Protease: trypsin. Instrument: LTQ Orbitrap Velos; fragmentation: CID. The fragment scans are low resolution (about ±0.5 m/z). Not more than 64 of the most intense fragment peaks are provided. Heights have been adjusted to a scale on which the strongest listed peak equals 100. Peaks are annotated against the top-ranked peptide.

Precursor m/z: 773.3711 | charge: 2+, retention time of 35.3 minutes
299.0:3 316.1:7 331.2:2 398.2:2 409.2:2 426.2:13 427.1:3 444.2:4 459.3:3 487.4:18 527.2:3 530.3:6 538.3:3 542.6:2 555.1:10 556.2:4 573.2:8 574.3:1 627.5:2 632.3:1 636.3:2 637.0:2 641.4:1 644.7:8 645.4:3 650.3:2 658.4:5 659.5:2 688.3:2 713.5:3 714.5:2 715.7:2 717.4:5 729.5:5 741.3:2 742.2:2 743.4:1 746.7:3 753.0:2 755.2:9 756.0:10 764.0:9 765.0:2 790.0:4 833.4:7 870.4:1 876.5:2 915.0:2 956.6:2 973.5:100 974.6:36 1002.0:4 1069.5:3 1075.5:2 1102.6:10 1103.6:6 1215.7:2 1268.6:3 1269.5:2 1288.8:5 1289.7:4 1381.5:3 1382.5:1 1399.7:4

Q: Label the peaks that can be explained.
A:
| m/z | ion |
|---|---|
| 331.2 | y3 +ALK |
| 459.3 | y4 +Q |
| 530.3 | y5 +A |
| 658.4 | y6 +Q |
| 729.5 | y7 +A |
| 973.5 | y9 +PM[+15.9949] |
| 487.4 | y9++ |
| 1102.6 | y10 +E |
| 1288.8 | y11 +W |
| 444.2 | b3 +EQW |
| 573.2 | b4 +E |
| 956.6 | y9-NH3 |
| 426.2 | b3-H2O |
| 555.1 | b4-H2O |
| 1069.5 | b9-H2O |
| 1268.6 | b11-H2O |
| 764.0 | prec-H2O++ |
| 427.1 | b3-H2O isotope |
| 574.3 | b4 isotope |
| 659.5 | y6 isotope |
| 974.6 | y9 isotope |
| 1103.6 | y10 isotope |
| 1289.7 | y11 isotope |

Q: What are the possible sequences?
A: EQWEPM[+15.9949]AQAQALK
Confidence: near certain

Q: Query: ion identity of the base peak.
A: It is y9 at m/z 973.5: the last 9 residues (PMAQAQALK), charge 1+.

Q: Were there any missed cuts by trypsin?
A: No missed cleavages.

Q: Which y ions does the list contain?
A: y3, y4, y5, y6, y7, y9, y10 and y11.